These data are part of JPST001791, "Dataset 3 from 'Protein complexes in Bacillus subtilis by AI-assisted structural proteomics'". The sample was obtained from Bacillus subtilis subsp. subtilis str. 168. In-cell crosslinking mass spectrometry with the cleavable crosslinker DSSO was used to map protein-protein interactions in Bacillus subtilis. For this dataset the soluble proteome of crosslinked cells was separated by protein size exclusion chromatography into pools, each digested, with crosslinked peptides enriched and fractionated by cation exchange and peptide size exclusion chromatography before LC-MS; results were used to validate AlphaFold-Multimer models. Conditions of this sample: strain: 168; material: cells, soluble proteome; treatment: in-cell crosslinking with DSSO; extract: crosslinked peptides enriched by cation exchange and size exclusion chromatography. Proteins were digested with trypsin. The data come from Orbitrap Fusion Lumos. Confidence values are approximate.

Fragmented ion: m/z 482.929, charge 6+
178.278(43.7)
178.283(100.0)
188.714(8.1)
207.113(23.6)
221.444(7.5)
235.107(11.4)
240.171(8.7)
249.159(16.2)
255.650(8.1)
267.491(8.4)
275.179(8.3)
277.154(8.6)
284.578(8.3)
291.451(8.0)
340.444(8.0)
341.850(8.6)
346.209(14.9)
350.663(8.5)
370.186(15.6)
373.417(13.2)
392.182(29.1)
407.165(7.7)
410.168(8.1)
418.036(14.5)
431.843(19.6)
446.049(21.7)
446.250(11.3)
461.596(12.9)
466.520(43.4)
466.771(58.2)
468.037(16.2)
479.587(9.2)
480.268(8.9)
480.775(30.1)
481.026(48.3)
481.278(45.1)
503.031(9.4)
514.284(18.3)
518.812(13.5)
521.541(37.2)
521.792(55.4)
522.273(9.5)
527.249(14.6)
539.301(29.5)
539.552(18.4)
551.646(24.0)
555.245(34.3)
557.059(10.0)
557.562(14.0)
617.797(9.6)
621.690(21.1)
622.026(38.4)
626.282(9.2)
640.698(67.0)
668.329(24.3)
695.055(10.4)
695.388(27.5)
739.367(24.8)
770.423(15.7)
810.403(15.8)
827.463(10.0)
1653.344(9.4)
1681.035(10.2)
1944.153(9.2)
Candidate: YIDYLAAYGPIITGHAHPHITEAIKK (very likely, 90%)
Mods: none
Formula: C136H206N34O36
Cleavages seen: 12 of 25
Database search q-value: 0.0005
Precursor neutral mass: 2891.530 Da
Labelled peaks: [(640.698, "y18+++"), (622.026, "y17+++ isotope"), (555.245, "b4"), (392.182, "b3"), (739.367, "b6"), (668.329, "b5"), (551.646, "y15+++"), (621.690, "y17+++"), (249.159, "a2"), (810.403, "b7"), (770.423, "y14++"), (346.209, "y9+++"), (527.249, "a4"), (518.812, "y9++"), (695.055, "y19+++"), (480.268, "y13+++"), (277.154, "b2")]